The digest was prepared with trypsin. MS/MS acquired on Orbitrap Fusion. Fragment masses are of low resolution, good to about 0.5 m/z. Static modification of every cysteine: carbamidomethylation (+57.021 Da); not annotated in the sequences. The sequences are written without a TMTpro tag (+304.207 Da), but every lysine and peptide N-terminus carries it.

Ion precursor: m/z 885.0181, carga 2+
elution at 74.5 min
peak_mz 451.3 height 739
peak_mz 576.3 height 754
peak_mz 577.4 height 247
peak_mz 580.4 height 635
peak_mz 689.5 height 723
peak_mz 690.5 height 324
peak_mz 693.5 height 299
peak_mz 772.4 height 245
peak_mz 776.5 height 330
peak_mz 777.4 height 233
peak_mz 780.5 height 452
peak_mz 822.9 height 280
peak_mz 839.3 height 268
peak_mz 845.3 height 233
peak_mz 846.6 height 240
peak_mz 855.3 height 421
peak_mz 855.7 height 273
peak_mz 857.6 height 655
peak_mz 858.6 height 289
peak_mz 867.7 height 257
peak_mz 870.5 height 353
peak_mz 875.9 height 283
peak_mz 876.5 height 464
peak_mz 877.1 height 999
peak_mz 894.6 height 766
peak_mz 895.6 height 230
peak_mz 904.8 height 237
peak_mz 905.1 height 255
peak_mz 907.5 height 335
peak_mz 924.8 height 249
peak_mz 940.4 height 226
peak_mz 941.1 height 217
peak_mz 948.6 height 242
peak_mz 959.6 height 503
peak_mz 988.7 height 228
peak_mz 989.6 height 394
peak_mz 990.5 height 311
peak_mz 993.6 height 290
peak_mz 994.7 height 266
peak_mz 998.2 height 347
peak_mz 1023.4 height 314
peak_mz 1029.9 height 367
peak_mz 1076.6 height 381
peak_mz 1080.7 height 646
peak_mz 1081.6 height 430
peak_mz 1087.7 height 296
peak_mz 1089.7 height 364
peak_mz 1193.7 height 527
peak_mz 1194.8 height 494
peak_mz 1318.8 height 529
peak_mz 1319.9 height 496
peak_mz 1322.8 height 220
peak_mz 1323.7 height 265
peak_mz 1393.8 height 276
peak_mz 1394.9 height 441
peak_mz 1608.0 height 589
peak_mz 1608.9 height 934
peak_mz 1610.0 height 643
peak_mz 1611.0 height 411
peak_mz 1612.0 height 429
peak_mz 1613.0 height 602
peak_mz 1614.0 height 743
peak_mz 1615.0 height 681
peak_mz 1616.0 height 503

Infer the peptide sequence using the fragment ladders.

At charge 2+, a precursor m/z of 885.0181 gives a neutral mass of 1768.022 Da.

y ladder, starting at 19.018 for water plus a proton, read from the C-terminus:
y1 451.3: +432.3 = K(+304.21)
y2 580.4: +129.1 = E
y3 693.5: +113.1 = L/I
y4 780.5: +87.0 = S
y5 894.6: +114.1 = N
y6 993.6: +99.0 = V
y7 1080.7: +87.1 = S
y8 1193.7: +113.0 = L/I
y9 1322.8: +129.1 = E
y10 1393.8: +71.0 = A
From the final y ion to the whole peptide (MH+): 375.2 = A with the terminal +304.21

b ions in order from the N-terminus, measured from a proton (1.007):
b? 576.3: +575.3 = perhaps D + R, after taking off the terminal +304.21 (order unknown)
b? 689.5: +113.2 = L/I
b? 776.5: +87.0 = S
b? 989.6: +213.1 = perhaps G + R, or N + V (order unknown)
b? 1076.6: +87.0 = S
b? 1318.8: +242.2 = perhaps E + L/I, or N + Q (order unknown)
Whole peptide (MH+, less water) minus the last b ion: 432.2 = K(+304.21)

The matching peptide is AAELSVNSLEK; 1768.023 Da is its calculated mass. Telling L from I takes more than these masses.

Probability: 0.99
Fragment matches: 894.6 = y5; 576.3 = b3; 451.3 = y1; 689.5 = b4; 857.6 = b6-H2O; 1080.7 = y7; 580.4 = y2; 1318.8 = b10; 1193.7 = y8; 1319.9 = b10 isotope; 1194.8 = y8 isotope; 780.5 = y4; 1081.6 = y7 isotope; 989.6 = b7; 1076.6 = b8; 776.5 = b5; 690.5 = b4 isotope; 990.5 = b7 isotope; 693.5 = y3; 993.6 = y6; 858.6 = b6-H2O isotope; 875.9 = precursor-H2O++; 1393.8 = y10; 577.4 = b3 isotope; 895.6 = y5 isotope; 1322.8 = y9